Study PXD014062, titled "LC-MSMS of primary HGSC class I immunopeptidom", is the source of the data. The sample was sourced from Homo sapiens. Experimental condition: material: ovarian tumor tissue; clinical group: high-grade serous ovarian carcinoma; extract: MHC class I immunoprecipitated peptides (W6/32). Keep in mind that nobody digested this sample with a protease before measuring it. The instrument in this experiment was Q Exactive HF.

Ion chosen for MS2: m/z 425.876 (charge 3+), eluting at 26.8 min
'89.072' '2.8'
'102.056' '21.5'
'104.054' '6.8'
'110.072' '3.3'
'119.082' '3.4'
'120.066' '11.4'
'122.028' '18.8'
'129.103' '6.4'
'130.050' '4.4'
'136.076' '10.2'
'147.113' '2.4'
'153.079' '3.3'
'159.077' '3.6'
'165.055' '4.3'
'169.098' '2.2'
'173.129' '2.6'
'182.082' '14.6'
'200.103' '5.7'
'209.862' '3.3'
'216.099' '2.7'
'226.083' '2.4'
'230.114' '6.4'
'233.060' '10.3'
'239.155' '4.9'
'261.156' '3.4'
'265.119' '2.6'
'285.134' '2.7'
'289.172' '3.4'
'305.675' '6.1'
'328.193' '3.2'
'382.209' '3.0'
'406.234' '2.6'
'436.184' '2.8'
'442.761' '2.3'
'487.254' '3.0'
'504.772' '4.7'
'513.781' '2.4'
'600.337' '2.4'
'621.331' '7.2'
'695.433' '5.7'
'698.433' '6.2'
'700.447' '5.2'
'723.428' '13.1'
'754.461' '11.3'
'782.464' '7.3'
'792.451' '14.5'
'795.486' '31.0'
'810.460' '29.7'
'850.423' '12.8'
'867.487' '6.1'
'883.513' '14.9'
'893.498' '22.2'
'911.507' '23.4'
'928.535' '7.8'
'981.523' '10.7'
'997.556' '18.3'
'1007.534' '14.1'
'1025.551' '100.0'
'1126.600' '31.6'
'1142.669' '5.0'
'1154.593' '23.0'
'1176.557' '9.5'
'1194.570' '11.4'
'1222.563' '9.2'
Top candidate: RPREALSTNEC
ID confidence: 99%
Matched intensity: 58%; Bond coverage: 6 of 10; Protein match: Alkyldihydroxyacetonephosphate synthase, peroxisomal (AGPS, O00116); Residues: 48-58; Species: Homo sapiens; Order taken from the database: R1-A5
Peak identities:
y1	122.028
b5²⁺	305.675
b6	723.428
b7	810.460
b8	911.507
b9	1025.551
b10	1154.593
y2-H2O	233.060
b7-H2O	792.451
b8-H2O	893.498
b9-H2O	1007.534
a6	695.433
a7	782.464
a8	883.513
a9	997.556
a10	1126.600
int. TN	216.099
immonium E	102.056